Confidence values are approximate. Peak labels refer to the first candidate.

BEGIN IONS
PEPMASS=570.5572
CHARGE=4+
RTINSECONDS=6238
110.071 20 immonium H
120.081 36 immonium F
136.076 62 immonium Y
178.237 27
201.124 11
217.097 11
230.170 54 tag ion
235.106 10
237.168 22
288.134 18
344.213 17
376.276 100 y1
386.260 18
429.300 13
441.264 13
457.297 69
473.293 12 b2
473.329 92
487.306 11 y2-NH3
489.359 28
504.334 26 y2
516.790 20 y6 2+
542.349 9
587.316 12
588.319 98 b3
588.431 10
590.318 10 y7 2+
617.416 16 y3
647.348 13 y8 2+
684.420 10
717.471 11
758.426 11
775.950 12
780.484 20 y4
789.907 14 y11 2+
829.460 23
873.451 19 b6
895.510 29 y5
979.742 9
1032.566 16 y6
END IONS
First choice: K[TMT6plex]DDLDGINFHDYLQK[TMT6plex] - highly likely
Bonds covered: 12 of 14 | Residues the ladder does not order: K1-D2, D5-G6

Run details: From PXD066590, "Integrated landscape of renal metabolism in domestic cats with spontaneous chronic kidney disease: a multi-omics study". Sample from Felis catus. Sample conditions: material: kidney medulla. Digestion enzyme: trypsin. Spectra were acquired on Orbitrap Fusion Lumos.